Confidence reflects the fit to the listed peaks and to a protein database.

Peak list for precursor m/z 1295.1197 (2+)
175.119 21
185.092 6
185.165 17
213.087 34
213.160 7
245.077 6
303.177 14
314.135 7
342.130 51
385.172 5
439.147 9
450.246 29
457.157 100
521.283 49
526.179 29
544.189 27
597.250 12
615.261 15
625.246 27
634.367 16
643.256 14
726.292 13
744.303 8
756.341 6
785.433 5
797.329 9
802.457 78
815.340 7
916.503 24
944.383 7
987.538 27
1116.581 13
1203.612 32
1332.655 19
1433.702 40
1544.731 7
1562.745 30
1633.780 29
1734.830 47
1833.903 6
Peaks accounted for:
| m/z | ion |
|---|---|
| 175.119 | y1 +R |
| 303.177 | y2 +Q |
| 450.246 | y3 +F |
| 521.283 | y4 +A |
| 634.367 | y5 +L |
| 802.457 | y7 +PA |
| 916.503 | y8 +N |
| 987.538 | y9 +A |
| 1116.581 | y10 +E |
| 1203.612 | y11 +S |
| 1332.655 | y12 +E |
| 1433.702 | y13 +T |
| 1562.745 | y14 +E |
| 1633.780 | y15 +A |
| 1734.830 | y16 +T |
| 1833.903 | y17 +V |
| 213.160 | b2 +LV |
| 756.341 | b7 |
| 785.433 | y7-NH3 |
| 1544.731 | y14-H2O |
| 185.165 | a2 |
| 185.092 | internal PD-CO |
| 213.087 | internal PD |
| 245.077 | internal DE |
| 342.130 | internal PDE |
| 457.157 | internal PDED |
| 544.189 | internal PDEDS |
| 643.256 | internal PDEDSV |
Possible identities:
* LVPDEDSVTAETESEANPALAFQR (confident, 99%)
Mods: none; Formula: C110H173N29O43; Calculated mass: 2588.2242 Da; Explained intensity: 84%; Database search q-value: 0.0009; Protein match: non-specific serine/threonine protein kinase (LOC118277583, A0A9R0DGG8); Species: Spodoptera frugiperda; Precursor neutral mass: 2588.225 Da; Order taken from the database: L1-V2, P3-S7, P18-A19

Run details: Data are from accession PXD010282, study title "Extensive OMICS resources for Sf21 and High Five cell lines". The study's record names Spodoptera frugiperda and Trichoplusia ni. The sample: strain: Sf21; material: cells; extract: tryptic peptides, high pH reversed-phase prefractionated; method: MaxQuant Andromeda peak list, HCD FTMS. Digestion of the proteins employed trypsin. The peak lists were processed by MaxQuant, which moves fragments of known charge to their 1+ m/z.